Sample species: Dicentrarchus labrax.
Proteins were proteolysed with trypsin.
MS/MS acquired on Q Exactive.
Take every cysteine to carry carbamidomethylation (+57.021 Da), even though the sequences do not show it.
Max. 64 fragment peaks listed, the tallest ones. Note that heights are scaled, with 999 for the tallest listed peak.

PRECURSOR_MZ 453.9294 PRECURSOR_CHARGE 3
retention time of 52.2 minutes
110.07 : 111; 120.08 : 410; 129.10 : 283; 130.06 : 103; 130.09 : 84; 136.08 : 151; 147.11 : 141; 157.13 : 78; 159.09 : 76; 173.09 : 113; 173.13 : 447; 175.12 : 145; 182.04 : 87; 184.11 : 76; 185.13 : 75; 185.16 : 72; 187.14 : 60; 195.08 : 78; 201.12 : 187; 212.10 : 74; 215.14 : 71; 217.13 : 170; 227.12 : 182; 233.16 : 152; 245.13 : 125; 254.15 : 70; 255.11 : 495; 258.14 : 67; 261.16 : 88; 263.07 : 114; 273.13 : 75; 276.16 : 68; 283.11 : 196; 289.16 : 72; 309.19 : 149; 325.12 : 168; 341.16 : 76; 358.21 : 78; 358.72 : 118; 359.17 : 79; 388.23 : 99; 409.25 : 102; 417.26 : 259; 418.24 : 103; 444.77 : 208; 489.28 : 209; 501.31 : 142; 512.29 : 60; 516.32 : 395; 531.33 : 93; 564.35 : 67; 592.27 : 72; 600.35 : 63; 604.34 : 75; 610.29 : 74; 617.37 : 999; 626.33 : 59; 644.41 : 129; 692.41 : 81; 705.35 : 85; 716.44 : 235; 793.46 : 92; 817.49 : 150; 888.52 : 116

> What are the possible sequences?
NPFLATVTVNRK (confidence 99%)

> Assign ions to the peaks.
- imm(F), 120.08
- y1-H2O, 129.10
- y1-NH3, 130.09
- y1, 147.11
- internal-LA-CO, 157.13
- internal-AT, 173.09
- internal-TV-CO, 173.13
- a2, 184.11
- internal-LA, 185.13
- b2-NH3, 195.08
- internal-TV, 201.12
- b2, 212.10
- internal-PF-CO, 217.13
- internal-FL-CO, 233.16
- internal-PF, 245.13
- internal-FL, 261.16
- y5^2, 309.19
- b3-H2O, 341.16
- internal-PFL, 358.21
- y6^2, 358.72
- b3, 359.17
- y7^2, 409.25
- y3, 417.26
- y8^2, 444.77
- y9^2, 501.31
- y4, 516.32
- y5-NH3, 600.35
- y5, 617.37
- b6-H2O, 626.33
- y6, 716.44
- y7, 817.49
- y8, 888.52

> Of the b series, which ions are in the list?
b2 and b3.

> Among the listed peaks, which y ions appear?
y1, y3, y4, y5, y6, y7, y8 and y9.

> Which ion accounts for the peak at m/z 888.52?
m/z 888.52 corresponds to y8, i.e. the last 8 residues (ATVTVNRK), charge 1+.

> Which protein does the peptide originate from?
NADPH--cytochrome P450 reductase (POR, A0A8C4E776), residues 284 to 295 (not unique: other genes encoding it, 1).